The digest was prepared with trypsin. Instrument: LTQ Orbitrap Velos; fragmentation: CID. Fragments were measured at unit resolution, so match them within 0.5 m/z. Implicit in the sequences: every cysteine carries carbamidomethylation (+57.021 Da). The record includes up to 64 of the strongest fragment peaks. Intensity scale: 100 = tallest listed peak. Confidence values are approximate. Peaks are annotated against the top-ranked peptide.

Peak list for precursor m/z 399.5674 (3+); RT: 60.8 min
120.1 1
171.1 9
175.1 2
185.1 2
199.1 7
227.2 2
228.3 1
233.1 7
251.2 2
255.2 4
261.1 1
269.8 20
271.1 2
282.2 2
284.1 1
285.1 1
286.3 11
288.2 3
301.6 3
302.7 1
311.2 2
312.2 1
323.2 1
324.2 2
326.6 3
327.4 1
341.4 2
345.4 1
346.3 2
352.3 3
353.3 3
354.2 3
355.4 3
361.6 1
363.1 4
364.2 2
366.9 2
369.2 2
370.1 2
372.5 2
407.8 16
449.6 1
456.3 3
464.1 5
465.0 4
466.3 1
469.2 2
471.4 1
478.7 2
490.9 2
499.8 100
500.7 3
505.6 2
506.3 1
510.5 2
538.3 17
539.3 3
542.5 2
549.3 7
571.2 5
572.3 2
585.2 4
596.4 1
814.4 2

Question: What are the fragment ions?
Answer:
352.3,y3
233.1,y4²⁺
301.6,y5²⁺
407.8,y7²⁺
464.1,y8²⁺
499.8,y9²⁺
549.3,y10²⁺
199.1,b2
269.8,b3
171.1,a2

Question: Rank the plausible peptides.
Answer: VVALPDHLGNR(+6), probability 99%

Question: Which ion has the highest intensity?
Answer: The ion y9²⁺ gives the peak at m/z 499.8; it corresponds to the last 9 residues (ALPDHLGNR), charge 2+.

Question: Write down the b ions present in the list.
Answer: b2 and b3.

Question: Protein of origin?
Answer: Telomere length regulation protein TEL2 homolog (TELO2, Q9Y4R8), residues 160 to 170.